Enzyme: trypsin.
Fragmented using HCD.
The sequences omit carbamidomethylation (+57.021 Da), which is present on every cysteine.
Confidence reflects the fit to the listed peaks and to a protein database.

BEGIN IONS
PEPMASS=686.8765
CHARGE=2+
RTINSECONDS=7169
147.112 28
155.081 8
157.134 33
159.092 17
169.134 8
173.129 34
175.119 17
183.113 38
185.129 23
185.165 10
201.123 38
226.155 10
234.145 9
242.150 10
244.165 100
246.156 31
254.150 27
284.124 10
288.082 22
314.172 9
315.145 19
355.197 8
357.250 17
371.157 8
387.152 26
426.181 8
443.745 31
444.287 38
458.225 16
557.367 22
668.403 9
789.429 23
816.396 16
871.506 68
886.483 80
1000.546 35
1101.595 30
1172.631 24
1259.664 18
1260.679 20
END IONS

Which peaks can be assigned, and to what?
* 147.112 = y1
* 159.092 = imm. W
* 173.129 = a2
* 183.113 = b2-18
* 201.123 = b2
* 226.155 = y2-18
* 242.150 = int(QI)
* 244.165 = y2
* 254.150 = b3-18
* 315.145 = int(WQ)
* 355.197 = b4-18
* 357.250 = y3
* 444.287 = y4
* 557.367 = y5
* 668.403 = y6-17
* 816.396 = b7
* 871.506 = y7
* 1000.546 = y8
* 1101.595 = y9
* 1172.631 = y10
* 1259.664 = y11

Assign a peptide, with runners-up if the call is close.
LSATEWQISLPK (secure, 99%)

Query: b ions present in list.
b2 and b7.